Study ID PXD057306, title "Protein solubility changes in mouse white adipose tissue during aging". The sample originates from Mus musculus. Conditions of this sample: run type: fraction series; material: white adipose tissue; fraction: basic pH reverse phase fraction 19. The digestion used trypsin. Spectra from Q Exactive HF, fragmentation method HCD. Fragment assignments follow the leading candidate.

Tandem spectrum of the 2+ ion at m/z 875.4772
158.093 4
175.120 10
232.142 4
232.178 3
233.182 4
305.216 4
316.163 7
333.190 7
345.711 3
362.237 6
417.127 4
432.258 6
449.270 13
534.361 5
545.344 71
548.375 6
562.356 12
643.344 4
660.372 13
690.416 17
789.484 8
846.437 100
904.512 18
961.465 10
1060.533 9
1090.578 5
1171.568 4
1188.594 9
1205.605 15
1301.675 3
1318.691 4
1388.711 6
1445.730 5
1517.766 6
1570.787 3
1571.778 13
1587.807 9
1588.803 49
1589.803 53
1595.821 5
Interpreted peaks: 175.12 [y1+], 232.14 [y2+], 333.19 [y3+], 432.26 [y4+], 545.34 [y5+], 660.37 [y6+], 846.44 [y8+], 961.47 [y9+], 1060.53 [y10+], 1188.59 [y11+], 1301.68 [y12+], 1388.71 [y13+], 362.24 [b1+], 449.27 [b2+], 562.36 [b3+], 690.42 [b4+], 789.48 [b5+], 904.51 [b6+], 1090.58 [b8+], 1205.61 [b9+], 1318.69 [b10+], 158.09 [y1-NH3+], 316.16 [y3-NH3+], 643.34 [y6-NH3+], 1171.57 [y11-NH3+], 534.36 [a3+], 417.13 [internal DGED], 305.22 [cleaved tag]
Sequence: [TMTpro]-GSIQVDGEDLVTGR (prob. 99%)
Calculated mass: 1748.9229 Da
Share of listed intensity explained: 70%
Cleavages seen: 12 of 13
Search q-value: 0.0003
Precursor neutral mass: 1748.940 Da
Order taken from the database: G7-E8